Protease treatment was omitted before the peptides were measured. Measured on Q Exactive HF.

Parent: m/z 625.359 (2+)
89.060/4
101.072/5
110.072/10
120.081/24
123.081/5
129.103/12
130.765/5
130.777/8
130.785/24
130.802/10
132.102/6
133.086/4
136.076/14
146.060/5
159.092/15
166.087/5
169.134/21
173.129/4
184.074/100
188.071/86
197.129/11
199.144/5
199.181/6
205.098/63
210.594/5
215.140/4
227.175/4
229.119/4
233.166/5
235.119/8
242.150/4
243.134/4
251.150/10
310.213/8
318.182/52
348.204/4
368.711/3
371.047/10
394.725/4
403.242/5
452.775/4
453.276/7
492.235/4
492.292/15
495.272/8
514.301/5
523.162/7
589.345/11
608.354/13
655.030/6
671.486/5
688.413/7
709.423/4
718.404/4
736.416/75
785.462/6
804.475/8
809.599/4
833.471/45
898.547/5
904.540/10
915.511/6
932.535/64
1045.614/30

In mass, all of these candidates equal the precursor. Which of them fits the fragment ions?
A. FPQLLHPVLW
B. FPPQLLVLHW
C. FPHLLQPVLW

C fits best.

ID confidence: secure
Peak identities:
  736.42 b6
  932.54 b8
  205.10 y1
  318.18 y2
  833.47 b7
  1045.61 b9
  120.08 immonium F
  169.13 internal PV-CO
  492.29 internal HLLQ
  159.09 immonium W
  608.35 b5
  197.13 internal PV
  589.35 internal PHLLQ
  110.07 immonium H
  904.54 a8
  251.15 internal HL
  310.21 internal PVL
  495.27 b4
  235.12 internal PH
  915.51 b8-NH3
  199.18 internal LL-CO
  101.07 immonium Q
  514.30 y4
  348.20 internal PHL
  718.40 b6-H2O
  242.15 internal LQ
  227.18 internal LL
  368.71 b6++